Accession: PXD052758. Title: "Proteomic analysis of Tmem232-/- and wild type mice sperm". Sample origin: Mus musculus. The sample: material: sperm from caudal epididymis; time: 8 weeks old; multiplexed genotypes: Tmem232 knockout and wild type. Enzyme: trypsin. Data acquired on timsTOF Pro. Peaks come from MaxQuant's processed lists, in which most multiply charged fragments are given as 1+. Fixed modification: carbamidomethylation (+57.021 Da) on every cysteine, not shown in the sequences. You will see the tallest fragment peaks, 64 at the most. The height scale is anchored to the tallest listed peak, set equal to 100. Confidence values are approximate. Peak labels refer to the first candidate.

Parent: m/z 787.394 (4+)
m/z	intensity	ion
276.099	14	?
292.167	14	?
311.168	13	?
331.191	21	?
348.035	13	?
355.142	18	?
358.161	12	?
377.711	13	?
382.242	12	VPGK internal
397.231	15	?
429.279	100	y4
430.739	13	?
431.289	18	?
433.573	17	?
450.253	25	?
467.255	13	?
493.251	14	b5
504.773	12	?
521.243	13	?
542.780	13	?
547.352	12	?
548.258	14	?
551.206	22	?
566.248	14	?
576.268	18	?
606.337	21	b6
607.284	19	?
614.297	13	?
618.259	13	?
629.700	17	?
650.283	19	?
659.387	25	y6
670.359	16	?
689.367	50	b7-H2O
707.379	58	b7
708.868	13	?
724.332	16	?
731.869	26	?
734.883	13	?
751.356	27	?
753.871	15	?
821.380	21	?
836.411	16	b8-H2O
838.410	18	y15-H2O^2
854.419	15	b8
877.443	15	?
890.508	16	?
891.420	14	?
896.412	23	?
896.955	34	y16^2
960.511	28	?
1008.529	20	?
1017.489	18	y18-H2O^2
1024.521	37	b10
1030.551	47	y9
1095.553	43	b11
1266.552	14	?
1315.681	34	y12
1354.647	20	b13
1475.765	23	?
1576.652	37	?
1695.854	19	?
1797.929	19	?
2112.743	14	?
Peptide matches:
  GGHLQLTM[Oxidation]LGAMQVSQYGDLANWMVPGKK, fairly confident, 90%
Chemical formula: C138H220N38O40S3
Share of listed intensity explained: 41%
Bond coverage: 11 of 28
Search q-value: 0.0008